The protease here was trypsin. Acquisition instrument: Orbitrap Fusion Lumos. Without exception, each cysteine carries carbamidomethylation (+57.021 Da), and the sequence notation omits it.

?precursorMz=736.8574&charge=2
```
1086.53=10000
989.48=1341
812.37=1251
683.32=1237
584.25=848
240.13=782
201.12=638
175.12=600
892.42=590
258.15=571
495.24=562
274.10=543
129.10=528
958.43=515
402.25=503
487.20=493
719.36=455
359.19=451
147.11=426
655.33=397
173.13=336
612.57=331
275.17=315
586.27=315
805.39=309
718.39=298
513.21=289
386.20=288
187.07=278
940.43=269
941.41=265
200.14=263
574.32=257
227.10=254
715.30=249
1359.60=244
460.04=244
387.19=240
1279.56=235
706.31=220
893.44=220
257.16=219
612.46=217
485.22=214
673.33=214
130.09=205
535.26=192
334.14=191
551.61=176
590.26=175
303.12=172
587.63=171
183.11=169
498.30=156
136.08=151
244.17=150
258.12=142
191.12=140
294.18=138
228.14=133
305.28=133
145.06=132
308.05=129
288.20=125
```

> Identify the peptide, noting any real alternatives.
ISGEPPSCAAVEQK
Assignment confidence: 0.99

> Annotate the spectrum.
y1-H2O+: 129.10
y1-NH3+: 130.09
int SG: 145.06
y1+: 147.11
a2+: 173.13
b2-H2O+: 183.11
int GE: 187.07
b2+: 201.12
int EP: 227.10
b3-H2O+: 240.13
y2-H2O+: 257.16
b3+: 258.15
int SGE: 274.10
y2+: 275.17
a4+: 359.19
y3-H2O+: 386.20
b4+: 387.19
y9++: 495.24
int PPSCA: 513.21
y10-NH3++: 535.26
y5+: 574.32
int PPSCAA: 584.25
int PSCAAV: 586.27
y7+: 805.39
y8+: 892.42
y9+: 989.48
y10+: 1086.53
y13+: 1359.60

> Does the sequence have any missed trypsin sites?
No.

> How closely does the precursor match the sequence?
We calculate m/z 736.8561, so the error is +1.7 ppm.